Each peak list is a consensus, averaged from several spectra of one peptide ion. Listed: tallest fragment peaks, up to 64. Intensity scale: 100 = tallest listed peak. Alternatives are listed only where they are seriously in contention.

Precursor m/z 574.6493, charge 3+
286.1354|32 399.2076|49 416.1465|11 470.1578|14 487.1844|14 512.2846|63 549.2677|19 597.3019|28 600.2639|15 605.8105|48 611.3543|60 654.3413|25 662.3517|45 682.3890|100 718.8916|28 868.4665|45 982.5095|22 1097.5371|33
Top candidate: GDILLLDNWAVLHSR (0.99)
Modified residues: none; Formula: C78H124N22O22; Calculated mass: 1720.9261 Da; Explained intensity: 92%; Residues the ladder does not order: G1-I3, H13-R15
Labelled peaks:
286.1354|32(b3) 399.2076|49(y3) 416.1465|11(int(DNW)) 470.1578|14(n/a) 487.1844|14(int(DNWA)) 512.2846|63(y4) 549.2677|19(y9^2) 597.3019|28(y10-17^2) 600.2639|15(n/a) 605.8105|48(y10^2) 611.3543|60(y5) 654.3413|25(n/a) 662.3517|45(y11^2) 682.3890|100(y6) 718.8916|28(y12^2) 868.4665|45(y7) 982.5095|22(y8) 1097.5371|33(y9)

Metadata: This one is from Zea mays. The fragmentation method was CID.